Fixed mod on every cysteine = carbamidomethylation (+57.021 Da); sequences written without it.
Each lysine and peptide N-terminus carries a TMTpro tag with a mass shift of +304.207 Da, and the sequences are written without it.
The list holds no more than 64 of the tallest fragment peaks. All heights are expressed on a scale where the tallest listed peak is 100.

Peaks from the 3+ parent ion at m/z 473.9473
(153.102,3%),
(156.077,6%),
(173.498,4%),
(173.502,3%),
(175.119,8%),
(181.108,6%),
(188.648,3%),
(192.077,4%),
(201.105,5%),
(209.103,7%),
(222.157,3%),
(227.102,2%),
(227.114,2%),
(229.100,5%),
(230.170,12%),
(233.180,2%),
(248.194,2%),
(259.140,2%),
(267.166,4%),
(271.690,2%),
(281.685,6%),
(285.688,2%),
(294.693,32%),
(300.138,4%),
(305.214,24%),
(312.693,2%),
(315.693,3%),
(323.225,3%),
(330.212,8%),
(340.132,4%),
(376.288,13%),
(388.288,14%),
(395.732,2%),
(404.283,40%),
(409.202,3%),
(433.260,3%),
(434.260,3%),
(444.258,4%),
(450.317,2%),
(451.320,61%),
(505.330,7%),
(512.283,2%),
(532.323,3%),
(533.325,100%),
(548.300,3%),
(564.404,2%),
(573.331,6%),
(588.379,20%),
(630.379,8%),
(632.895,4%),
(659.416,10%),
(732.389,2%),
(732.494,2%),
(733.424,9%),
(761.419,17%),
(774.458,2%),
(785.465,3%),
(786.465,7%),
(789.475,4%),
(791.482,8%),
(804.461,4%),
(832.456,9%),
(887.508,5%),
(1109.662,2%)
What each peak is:
- y(1) +K, 451.320
- y(2) +H, 588.379
- y(2) 2+, 294.693
- y(3) +A, 659.416
- y(3) 2+, 330.212
- y(4) 2+ +M, 395.732
- y(5) +P, 887.508
- y(5) 2+, 444.258
- b(1) +V, 404.283
- b(2) +E, 533.325
- b(3) +P, 630.379
- b(4) +M, 761.419
- b(5) +A, 832.456
- a(1), 376.288
- a(2), 505.330
- a(4), 733.424
- a(5), 804.461
- internal AH-CO, 181.108
- internal PM-CO, 201.105
- internal AH, 209.103
- internal EP, 227.102
- internal PM, 229.100
- internal PMA, 300.138
- whole tag, 305.214
Suggested sequence: VEPMAHK
Match confidence: confident, 99%
Formula: C51[13C]14H108N12[15N]4O16S
Monoisotopic mass: 1418.8201 Da
Matched intensity: 72%
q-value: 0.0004
Taxon: Rattus norvegicus
Neutral mass: 1418.820 Da
Residues the ladder does not order: none

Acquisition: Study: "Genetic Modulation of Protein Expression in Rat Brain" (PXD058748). Source organism: Rattus norvegicus. Conditions of this sample: material: whole brain. Digested with trypsin. MS/MS on Orbitrap Fusion, fragmentation by HCD.